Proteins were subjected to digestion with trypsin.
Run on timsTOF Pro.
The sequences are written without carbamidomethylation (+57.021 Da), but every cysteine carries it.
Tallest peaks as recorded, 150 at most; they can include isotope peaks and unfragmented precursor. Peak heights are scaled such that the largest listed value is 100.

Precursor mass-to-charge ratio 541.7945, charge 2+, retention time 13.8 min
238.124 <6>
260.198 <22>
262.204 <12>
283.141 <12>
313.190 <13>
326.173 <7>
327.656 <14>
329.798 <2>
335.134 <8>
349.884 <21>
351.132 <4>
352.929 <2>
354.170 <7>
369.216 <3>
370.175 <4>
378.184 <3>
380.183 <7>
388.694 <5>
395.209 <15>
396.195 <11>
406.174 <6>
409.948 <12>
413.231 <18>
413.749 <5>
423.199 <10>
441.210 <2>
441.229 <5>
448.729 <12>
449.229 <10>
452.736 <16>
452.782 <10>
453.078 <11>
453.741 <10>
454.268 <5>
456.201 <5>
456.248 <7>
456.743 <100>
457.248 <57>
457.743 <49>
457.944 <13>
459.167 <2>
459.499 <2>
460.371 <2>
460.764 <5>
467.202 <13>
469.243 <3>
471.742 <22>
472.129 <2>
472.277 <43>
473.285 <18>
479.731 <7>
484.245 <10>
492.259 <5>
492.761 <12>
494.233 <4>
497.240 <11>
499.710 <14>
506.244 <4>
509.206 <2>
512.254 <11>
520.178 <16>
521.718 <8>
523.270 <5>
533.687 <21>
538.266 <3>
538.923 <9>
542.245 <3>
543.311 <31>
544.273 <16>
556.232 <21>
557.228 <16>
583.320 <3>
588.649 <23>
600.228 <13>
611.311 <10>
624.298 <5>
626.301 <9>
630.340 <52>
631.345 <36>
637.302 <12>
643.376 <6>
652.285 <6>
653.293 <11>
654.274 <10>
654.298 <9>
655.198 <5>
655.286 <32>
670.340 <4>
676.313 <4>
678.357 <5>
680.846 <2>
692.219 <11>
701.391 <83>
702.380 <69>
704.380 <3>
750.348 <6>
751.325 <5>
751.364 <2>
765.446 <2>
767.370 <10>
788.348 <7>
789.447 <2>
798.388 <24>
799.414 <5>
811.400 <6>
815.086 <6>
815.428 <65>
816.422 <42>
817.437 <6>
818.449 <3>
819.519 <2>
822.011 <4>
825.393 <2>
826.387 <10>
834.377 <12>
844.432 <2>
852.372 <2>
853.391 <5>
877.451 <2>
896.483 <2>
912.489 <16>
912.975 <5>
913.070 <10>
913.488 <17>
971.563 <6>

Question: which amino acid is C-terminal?
Residue: lysine (K).

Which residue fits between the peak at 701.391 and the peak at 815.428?
The spacing comes out at 114.037. That corresponds to asparagine (N), residue mass 114.043.

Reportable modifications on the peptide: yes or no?
Modifications to report: none.

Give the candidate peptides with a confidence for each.
VAPNASAPDLK (very high)

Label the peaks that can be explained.
260.198 is y2 | 472.277 is y4 | 630.340 is y6 | 701.391 is y7 | 815.428 is y8 | 912.489 is y9 | 456.743 is y9 2+ | 492.259 is y10 2+ | 611.311 is b7 | 454.268 is y4-H2O | 798.388 is y8-NH3 | 583.320 is a7 | 283.141 is int. APN | 326.173 is int. PDL | 370.175 is int. PNAS | 441.210 is int. PNASA | 538.266 is int. PNASAP | 457.248 is y9 2+ 13C | 473.285 is y4 13C | 631.345 is y6 13C | 913.488 is y9 13C

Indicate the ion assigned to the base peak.
m/z 456.743: y9 2+, the last 9 residues (PNASAPDLK), charge 2+.

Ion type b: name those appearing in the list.
b7.